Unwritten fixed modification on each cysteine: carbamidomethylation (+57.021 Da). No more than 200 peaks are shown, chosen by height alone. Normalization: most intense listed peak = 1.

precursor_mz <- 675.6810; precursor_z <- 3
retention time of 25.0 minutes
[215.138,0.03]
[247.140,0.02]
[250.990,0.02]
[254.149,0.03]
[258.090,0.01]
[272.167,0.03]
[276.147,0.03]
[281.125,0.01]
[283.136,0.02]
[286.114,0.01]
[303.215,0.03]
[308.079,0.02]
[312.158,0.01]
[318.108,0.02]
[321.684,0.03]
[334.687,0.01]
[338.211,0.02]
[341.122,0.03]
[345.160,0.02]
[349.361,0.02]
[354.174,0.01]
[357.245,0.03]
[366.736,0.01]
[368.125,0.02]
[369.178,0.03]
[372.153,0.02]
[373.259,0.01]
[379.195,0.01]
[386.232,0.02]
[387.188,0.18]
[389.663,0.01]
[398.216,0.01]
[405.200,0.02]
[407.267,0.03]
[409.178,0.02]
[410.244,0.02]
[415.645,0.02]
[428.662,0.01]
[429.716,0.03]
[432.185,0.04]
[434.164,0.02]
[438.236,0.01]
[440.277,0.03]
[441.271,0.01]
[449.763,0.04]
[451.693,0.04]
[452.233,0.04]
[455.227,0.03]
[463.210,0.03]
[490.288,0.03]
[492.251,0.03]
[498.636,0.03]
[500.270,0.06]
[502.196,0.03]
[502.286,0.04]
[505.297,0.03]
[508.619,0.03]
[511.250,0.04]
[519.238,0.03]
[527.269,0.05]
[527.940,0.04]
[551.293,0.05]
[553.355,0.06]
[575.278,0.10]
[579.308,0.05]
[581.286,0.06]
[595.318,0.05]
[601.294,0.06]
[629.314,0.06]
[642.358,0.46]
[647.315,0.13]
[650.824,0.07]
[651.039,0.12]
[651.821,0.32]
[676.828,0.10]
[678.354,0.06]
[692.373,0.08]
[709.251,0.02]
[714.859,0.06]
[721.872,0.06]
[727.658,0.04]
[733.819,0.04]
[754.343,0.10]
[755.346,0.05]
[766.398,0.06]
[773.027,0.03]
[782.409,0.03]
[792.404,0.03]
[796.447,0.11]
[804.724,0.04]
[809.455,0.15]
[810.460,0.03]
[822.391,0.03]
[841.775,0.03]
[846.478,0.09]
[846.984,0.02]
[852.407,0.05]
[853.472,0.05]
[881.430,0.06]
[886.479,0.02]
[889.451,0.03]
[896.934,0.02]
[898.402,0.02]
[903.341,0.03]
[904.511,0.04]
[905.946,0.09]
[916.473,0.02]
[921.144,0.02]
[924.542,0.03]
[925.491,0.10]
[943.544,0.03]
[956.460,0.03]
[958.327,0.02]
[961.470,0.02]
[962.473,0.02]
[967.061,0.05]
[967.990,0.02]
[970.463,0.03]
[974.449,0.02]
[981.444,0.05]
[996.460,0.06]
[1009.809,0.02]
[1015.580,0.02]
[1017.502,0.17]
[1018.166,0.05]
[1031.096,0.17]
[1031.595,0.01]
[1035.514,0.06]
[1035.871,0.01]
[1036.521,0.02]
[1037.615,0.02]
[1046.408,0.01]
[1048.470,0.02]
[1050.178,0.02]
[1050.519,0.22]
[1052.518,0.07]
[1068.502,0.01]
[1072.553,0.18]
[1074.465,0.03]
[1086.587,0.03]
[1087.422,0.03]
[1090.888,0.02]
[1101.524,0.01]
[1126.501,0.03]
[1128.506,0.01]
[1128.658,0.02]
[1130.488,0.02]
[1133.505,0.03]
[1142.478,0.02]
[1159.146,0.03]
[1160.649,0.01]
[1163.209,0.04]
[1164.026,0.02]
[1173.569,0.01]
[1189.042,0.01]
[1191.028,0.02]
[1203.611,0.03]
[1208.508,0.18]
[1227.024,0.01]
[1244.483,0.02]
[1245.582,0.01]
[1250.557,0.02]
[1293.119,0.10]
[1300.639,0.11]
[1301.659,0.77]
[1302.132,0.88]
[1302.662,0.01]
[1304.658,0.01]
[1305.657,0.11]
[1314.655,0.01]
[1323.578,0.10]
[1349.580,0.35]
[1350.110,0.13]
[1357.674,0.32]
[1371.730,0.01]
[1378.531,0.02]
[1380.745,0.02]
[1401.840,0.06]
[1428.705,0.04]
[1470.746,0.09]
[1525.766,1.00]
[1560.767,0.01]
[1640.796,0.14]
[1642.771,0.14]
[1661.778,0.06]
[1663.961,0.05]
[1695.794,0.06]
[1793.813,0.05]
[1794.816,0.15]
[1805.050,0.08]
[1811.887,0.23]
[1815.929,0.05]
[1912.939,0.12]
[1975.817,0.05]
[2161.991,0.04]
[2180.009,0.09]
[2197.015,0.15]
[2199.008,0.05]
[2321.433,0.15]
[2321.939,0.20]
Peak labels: y2 303.215; y3 440.277; y4 553.355; y7 796.447; y8 925.491; y9 1072.553; y10 1203.611; y11 1300.639; y11++ 650.824; y12 1357.674; y13 1428.705; y13++ 714.859; y14 1525.766; y15 1640.796; y17++ 905.946; y18++ 956.460; b2 215.138; b5 500.270; y17-H2O++ 896.934; b3-H2O 254.149; b6-H2O 579.308; int(TGLD) 387.188
Suggested sequence: ITGLDPAGPMFEGADIHKR
Match confidence: almost certain, 99%
Calculated monoisotopic mass: 2024.0149 Da
Precursor error: +3.1 ppm
Matched intensity: 21%
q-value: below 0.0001
Protein: Endothelial lipase (LIPG, Q9Y5X9)
Taxon: Homo sapiens
Precursor neutral mass: 2024.021 Da

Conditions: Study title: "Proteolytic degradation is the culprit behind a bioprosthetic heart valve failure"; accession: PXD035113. The biological material was derived from Homo sapiens. Peptides were generated by digestion with trypsin. The instrument used was maXis.